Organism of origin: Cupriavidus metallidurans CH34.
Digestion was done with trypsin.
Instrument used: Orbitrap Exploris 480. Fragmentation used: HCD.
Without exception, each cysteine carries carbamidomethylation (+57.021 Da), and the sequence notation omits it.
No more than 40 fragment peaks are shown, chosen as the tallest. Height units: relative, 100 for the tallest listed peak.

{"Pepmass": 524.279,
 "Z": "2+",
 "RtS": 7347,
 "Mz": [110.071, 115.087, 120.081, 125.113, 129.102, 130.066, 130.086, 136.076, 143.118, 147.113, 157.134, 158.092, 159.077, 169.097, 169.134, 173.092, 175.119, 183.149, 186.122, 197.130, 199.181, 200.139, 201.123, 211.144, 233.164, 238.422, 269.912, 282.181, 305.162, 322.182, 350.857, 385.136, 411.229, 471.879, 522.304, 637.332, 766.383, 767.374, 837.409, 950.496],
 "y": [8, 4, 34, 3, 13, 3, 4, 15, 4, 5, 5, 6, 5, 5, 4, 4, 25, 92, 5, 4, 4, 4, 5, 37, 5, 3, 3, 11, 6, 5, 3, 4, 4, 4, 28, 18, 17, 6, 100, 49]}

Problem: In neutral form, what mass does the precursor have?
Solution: Applying (m/z − 1.00728) × 2 yields 1046.543 Da.

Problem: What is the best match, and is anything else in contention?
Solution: PLAEDSIFR
How sure: almost certain

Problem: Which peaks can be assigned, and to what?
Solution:
ion	m/z
y1	175.12
y4	522.30
y5	637.33
y6	766.38
y7	837.41
y8	950.50
b2	211.14
b3	282.18
b4	411.23
y1-NH3	158.09
y2-NH3	305.16
a2	183.15
int SI	201.12
immonium F	120.08

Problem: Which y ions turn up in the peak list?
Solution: y1, y4, y5, y6, y7 and y8.

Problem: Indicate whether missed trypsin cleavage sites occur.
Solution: None present.